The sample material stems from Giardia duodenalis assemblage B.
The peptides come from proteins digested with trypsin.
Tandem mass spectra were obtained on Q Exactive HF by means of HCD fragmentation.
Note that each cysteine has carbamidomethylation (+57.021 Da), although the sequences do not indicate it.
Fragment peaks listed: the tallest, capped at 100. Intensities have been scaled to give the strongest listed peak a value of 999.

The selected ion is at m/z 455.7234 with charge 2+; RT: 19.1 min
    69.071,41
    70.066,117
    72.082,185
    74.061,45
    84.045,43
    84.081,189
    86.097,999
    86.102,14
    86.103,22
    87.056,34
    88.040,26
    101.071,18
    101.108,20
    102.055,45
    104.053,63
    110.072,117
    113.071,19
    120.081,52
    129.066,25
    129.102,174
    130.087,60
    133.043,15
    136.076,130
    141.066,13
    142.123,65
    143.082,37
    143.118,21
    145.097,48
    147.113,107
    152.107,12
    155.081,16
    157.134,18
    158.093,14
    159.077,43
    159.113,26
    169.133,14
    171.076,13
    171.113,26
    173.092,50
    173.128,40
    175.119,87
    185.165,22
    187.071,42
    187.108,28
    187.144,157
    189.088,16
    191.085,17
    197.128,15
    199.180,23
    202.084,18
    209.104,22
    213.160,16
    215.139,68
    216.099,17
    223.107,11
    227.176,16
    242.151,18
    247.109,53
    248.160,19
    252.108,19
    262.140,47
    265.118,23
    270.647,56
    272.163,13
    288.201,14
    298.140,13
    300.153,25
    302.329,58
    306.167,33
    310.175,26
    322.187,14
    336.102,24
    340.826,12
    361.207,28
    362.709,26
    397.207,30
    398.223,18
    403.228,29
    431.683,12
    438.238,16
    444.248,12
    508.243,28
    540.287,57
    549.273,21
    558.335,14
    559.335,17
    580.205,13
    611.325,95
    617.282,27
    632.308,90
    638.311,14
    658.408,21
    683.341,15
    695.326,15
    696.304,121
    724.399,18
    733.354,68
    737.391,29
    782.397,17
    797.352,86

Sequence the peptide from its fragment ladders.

For the precursor at m/z 455.7234 in charge state 2+, the neutral mass is 909.432 Da.

Reading from the C-terminal end, the y series starts at water plus a proton (19.018):
y1 147.113: +128.095 = K
y2 262.140: +115.027 = D
y3 361.207: +99.067 = V
y4 508.243: +147.036 = M(+15.99)
y6 696.304: +188.061 = a gap that may be G + M, or S + T (this step gives no order)
y7 797.352: +101.048 = T
Difference between MH+ and the last y ion: 113.09 = L/I

Take a proton (1.007) as the start and read the b series from the N-terminus:
b2 215.139: +214.132 = a gap that may be L/I + T (this step gives no order)
b3 272.163: +57.024 = G

From b 272.163, y 508.243 and the neutral mass: 131.04 = M

The peptide matched here is ITGMM(ox)VDK; its mass is calculated as 909.430 Da. Telling L from I takes more than these masses.

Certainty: 0.95
Could also be: ITGM(ox)MVDK (prob. 0.05)
Identified fragments for the first candidate: imm V 72.082, imm T 74.061, imm K-NH3 84.081, imm L/I 86.097, imm D 88.040, imm K 101.108, imm M 104.053, y1-H2O 129.102, y1-NH3 130.087, y1 147.113, a2 187.144, b2-H2O 197.128, b2 215.139, y2 262.140, b3 272.163, int GMM(ox) 336.102, y3 361.207, y4-CH4SO 444.248, y4 508.243, y6-CH4SO 632.308, y6 696.304, y7-CH4SO 733.354, y7 797.352